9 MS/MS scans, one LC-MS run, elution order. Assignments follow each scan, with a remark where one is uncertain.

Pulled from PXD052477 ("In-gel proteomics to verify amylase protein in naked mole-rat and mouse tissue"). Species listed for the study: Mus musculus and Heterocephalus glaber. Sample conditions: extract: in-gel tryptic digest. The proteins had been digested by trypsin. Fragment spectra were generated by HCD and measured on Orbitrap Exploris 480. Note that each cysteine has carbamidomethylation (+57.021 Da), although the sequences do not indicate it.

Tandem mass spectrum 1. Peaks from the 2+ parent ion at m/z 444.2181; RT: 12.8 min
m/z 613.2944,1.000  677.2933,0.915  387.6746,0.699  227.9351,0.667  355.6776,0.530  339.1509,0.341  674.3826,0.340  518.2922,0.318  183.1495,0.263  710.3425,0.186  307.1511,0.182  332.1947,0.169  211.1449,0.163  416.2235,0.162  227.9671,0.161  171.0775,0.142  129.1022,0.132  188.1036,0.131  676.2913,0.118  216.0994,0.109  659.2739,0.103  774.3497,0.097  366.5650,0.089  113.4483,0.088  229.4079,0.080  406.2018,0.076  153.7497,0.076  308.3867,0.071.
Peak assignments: 677.2933 [y5+] | 339.1509 [y5++] | 774.3497 [y6+ +P] | 387.6746 [y6++] | 211.1449 [b2+ +IP] | 613.2944 [y5-CH4SO+] | 307.1511 [y5-CH4SO++] | 355.6776 [y6-CH4SO++] | 183.1495 [a2+]
Ranked matches:
#1 IPPEEM[Oxidation]R 80%
Precursor neutral mass: 886.422 Da

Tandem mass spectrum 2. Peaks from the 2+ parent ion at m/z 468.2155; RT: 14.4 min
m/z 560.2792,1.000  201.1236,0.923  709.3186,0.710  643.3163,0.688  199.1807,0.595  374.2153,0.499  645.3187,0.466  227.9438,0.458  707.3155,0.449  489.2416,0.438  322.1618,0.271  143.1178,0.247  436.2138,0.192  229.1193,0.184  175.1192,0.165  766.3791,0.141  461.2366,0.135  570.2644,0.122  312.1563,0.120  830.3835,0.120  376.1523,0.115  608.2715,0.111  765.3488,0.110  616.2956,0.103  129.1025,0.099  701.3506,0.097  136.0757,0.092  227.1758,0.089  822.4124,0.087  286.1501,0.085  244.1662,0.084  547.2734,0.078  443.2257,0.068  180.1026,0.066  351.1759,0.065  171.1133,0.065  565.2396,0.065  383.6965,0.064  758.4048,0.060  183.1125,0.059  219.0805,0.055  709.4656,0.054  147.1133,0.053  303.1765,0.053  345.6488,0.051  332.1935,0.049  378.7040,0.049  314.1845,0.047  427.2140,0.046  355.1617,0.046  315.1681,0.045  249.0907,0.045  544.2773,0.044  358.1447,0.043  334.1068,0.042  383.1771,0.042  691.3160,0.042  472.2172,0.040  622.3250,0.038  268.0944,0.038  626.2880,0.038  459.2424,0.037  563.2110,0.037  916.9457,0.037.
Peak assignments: 175.1192 [y1+ +R] | 303.1765 [y2+ +Q] | 374.2153 [y3+ +A] | 489.2416 [y4+ +D] | 560.2792 [y5+ +A] | 707.3155 [y6+ +M[Oxidation]] | 229.1193 [b2+ +DL] | 376.1523 [b3+ +M[Oxidation]] | 286.1501 [y2-NH3+] | 472.2172 [y4-NH3+] | 643.3163 [y6-CH4SO+] | 345.6488 [y6-NH3++] | 312.1563 [b3-CH4SO+] | 358.1447 [b3-H2O+] | 201.1236 [a2+] | 334.1068 [M[Oxidation]AD internal]
Ranked matches:
#1 DLM[Oxidation]ADAQR 99%
Modified residues: oxidation on M3
Chemical formula: C36H62N12O15S
Error: -1.5 ppm
Share of listed intensity explained: 46%
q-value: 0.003
Taxon: Mus musculus
Precursor neutral mass: 934.416 Da
Order taken from the database: D1-L2

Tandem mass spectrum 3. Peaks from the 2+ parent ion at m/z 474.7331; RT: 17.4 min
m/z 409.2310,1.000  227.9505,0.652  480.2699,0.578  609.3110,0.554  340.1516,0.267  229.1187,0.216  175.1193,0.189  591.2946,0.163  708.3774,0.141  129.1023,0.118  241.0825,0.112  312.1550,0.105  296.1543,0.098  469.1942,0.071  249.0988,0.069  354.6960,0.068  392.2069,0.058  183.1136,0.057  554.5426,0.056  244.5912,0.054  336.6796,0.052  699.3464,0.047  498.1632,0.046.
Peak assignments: 175.1193 [y1+ +R] | 409.2310 [y3+ +PH] | 480.2699 [y4+ +A] | 609.3110 [y5+ +E] | 708.3774 [y6+ +V] | 354.6960 [y6++] | 241.0825 [b2+ +[Gln->pyro-Glu]-QE] | 340.1516 [b3+ +V] | 469.1942 [b4+ +E] | 392.2069 [y3-NH3+] | 296.1543 [y5-H2O++] | 312.1550 [a3+] | 229.1187 [EV internal]
Ranked matches:
#1 [Gln->pyro-Glu]-QEVEAPHR 99%
Modified residues: cyclisation to pyroglutamate on the N-terminus
Chemical formula: C40H61N13O14
Error: +5.8 ppm
Share of listed intensity explained: 72%
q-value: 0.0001
Taxon: Mus musculus
Precursor neutral mass: 947.452 Da
Order taken from the database: Q1-E2, P6-H7

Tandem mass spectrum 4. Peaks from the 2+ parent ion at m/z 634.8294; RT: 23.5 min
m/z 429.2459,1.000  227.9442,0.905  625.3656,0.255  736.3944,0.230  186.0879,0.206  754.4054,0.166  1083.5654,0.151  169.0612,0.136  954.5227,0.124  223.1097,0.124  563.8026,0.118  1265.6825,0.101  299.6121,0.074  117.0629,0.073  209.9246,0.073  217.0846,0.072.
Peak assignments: 429.2459 [y4+] | 625.3656 [y6+ +PV] | 754.4054 [y7+ +E] | 954.5227 [y9+ +SI] | 1083.5654 [y10+ +E] | 186.0879 [b2+ +GQ] | 736.3944 [y7-H2O+] | 169.0612 [b2-NH3+]
Ranked matches:
#1 GQESIEPVPGQK 45%
#2 GQESLEPVPGQK 45%
Mass alone cannot separate the I and L versions.
Precursor neutral mass: 1267.644 Da

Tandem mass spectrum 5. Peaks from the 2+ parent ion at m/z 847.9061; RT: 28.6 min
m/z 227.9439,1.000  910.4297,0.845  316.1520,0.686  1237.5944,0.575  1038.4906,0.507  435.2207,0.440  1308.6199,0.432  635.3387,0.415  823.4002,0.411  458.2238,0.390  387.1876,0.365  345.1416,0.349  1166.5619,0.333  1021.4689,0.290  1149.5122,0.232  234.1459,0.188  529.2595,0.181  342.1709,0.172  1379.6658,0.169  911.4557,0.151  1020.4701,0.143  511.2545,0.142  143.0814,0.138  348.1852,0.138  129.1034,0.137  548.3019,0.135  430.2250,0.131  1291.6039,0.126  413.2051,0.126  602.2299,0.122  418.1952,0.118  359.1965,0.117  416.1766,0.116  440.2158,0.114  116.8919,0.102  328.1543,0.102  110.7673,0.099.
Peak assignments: 234.1459 [y2+ +SK] | 348.1852 [y3+ +N] | 435.2207 [y4+ +S] | 548.3019 [y5+ +L] | 635.3387 [y6+ +S] | 823.4002 [y8+ +GM] | 910.4297 [y9+ +S] | 1038.4906 [y10+ +Q] | 1166.5619 [y11+ +Q] | 1237.5944 [y12+ +A] | 1308.6199 [y13+ +A] | 1379.6658 [y14+ +A] | 316.1520 [b3+ +SDI] | 387.1876 [b4+ +A] | 458.2238 [b5+ +A] | 529.2595 [b6+ +A] | 129.1034 [y1-H2O+] | 418.1952 [y4-NH3+] | 1020.4701 [y10-H2O+] | 1021.4689 [y10-NH3+] | 1149.5122 [y11-NH3+] | 1291.6039 [y13-NH3+] | 440.2158 [b5-H2O+] | 511.2545 [b6-H2O+] | 143.0814 [AA internal]
Ranked matches:
#1 SDIAAAQQSGMSLSNSK 99%
Modified residues: none
Chemical formula: C67H115N21O28S
Error: +2.1 ppm
Share of listed intensity explained: 75%
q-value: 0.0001
Taxon: Mus musculus
Precursor neutral mass: 1693.798 Da
Order taken from the database: S1-I3, G10-M11, S16-K17

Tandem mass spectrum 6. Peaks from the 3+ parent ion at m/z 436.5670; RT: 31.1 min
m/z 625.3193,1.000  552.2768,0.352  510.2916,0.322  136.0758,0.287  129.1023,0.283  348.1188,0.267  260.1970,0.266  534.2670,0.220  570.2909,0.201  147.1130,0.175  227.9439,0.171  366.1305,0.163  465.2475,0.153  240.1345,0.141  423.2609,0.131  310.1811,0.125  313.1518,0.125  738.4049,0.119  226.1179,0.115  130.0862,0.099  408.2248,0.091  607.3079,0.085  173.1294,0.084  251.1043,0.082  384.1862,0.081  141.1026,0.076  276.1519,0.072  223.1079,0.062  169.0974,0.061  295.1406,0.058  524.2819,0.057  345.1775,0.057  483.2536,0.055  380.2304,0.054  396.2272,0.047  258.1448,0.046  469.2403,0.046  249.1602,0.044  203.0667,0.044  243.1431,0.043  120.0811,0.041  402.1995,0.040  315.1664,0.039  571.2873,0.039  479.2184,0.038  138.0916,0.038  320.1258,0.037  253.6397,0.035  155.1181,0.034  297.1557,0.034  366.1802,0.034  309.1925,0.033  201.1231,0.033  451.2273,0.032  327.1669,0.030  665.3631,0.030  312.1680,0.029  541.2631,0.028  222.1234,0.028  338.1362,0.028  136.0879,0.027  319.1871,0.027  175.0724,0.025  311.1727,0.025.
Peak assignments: 147.1130 [y1+ +K] | 260.1970 [y2+ +L] | 423.2609 [y3+ +Y] | 510.2916 [y4+ +S] | 625.3193 [y5+ +D] | 738.4049 [y6+ +I] | 258.1448 [b2+ +EK] | 483.2536 [b5+ +PAG] | 570.2909 [b6+ +S] | 129.1023 [y1-H2O+] | 130.0862 [y1-NH3+] | 607.3079 [y5-H2O+] | 240.1345 [b2-H2O+] | 169.0974 [b3-H2O++] | 408.2248 [b4-H2O+] | 465.2475 [b5-H2O+] | 552.2768 [b6-H2O+] | 665.3631 [b7-H2O+] | 173.1294 [SI-CO internal] | 175.0724 [DS-CO internal] | 201.1231 [SI internal] | 203.0667 [DS internal] | 223.1079 [SY-CO internal] | 226.1179 [PAG internal] | 251.1043 [SY internal] | 313.1518 [PAGS internal] | 348.1188 [DSY-H2O internal] | 366.1305 [DSY internal] | 541.2631 [PAGSID internal] | 136.0758 [imm(Y)]
Ranked matches:
#1 EKPAGSIDSYLK 99%
Modified residues: none
Chemical formula: C58H94N14O20
Error: +1.7 ppm
Share of listed intensity explained: 73%
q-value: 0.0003
Precursor neutral mass: 1306.679 Da
Order taken from the database: E1-K2, P3-G5

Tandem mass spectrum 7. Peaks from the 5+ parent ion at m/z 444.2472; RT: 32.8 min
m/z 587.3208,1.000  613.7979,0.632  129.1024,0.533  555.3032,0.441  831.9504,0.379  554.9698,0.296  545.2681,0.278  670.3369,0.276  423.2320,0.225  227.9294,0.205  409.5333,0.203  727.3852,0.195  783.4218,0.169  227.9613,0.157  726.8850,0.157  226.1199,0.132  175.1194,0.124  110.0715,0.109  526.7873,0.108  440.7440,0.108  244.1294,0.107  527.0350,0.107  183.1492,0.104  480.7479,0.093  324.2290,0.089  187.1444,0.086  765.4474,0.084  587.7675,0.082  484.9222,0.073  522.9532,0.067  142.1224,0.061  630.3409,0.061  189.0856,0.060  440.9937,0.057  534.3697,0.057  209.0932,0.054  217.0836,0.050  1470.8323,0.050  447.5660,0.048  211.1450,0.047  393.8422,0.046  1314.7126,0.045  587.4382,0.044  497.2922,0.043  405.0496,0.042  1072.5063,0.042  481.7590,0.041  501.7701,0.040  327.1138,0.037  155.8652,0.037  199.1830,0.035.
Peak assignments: 175.1194 [y1+ +R] | 423.2320 [y7++] | 480.7479 [y8++ +D] | 545.2681 [y9++ +E] | 613.7979 [y10++ +H] | 409.5333 [y10+++] | 670.3369 [y11++ +I] | 726.8850 [y12++ +L] | 484.9222 [y12+++] | 783.4218 [y13++ +L] | 831.9504 [y14++ +P] | 554.9698 [y14+++] | 587.3208 [y15+++ +P] | 765.4474 [b7+] | 1072.5063 [y9-NH3+] | 187.1444 [a2+] | 183.1492 [PL-CO internal] | 189.0856 [TD-CO internal] | 211.1450 [PL internal] | 217.0836 [TD internal] | 244.1294 [DK internal] | 324.2290 [PLL internal] | 110.0715 [imm(H)] | 555.3032 [y14+++ 13C] | 727.3852 [y12++ 13C]
Ranked matches:
#1 LTDKPPLLIHEDNSARIER 99%
Modified residues: none
Chemical formula: C96H161N29O31
Error: +3.7 ppm
Share of listed intensity explained: 70%
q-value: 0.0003
Taxon: Mus musculus
Precursor neutral mass: 2216.200 Da
Order taken from the database: L1-K4, N13-E18

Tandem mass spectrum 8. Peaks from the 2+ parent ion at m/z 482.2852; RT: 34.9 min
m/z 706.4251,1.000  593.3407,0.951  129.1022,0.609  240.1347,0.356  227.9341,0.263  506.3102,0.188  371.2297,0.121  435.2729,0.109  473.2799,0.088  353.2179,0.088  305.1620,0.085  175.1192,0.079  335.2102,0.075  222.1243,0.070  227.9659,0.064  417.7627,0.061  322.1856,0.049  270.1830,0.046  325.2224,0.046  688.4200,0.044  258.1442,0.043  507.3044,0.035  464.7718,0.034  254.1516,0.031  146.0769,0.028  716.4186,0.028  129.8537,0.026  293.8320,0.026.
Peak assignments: 175.1192 [y1+ +R] | 322.1856 [y2+ +F] | 435.2729 [y3+ +L] | 506.3102 [y4+ +A] | 593.3407 [y5+ +S] | 706.4251 [y6+ +L] | 417.7627 [y7++ +K] | 258.1442 [b2+ +EK] | 371.2297 [b3+ +L] | 305.1620 [y2-NH3+] | 688.4200 [y6-H2O+] | 240.1347 [b2-H2O+] | 353.2179 [b3-H2O+] | 473.2799 [precursor-H2O++]
Ranked matches:
#1 EKLSALFR 75%
#2 EKLSAIFR 25%
Mass alone cannot separate the I and L versions.
Precursor neutral mass: 962.556 Da

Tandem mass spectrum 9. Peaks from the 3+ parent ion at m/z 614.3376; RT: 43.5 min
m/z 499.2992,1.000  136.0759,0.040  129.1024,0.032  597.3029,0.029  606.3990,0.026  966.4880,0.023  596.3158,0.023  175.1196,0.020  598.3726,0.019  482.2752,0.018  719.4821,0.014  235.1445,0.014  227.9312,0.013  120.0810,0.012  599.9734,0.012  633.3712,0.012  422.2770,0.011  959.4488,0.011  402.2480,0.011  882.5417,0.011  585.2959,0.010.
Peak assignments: 422.2770 [y3+ +FKK] | 606.3990 [y5+ +AI] | 719.4821 [y6+ +L] | 882.5417 [y7+ +Y] | 959.4488 [b8+] | 129.1024 [y1-H2O+] | 120.0810 [imm(F)] | 136.0759 [imm(Y)]
Ranked matches:
#1 MKQELEAEYLAIFKK 90%
Modified residues: none
Chemical formula: C85H137N19O24S
Error: +5.7 ppm
Share of listed intensity explained: 12%
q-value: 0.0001
Precursor neutral mass: 1839.991 Da
Order taken from the database: M1-E8, A11-I12, F13-K15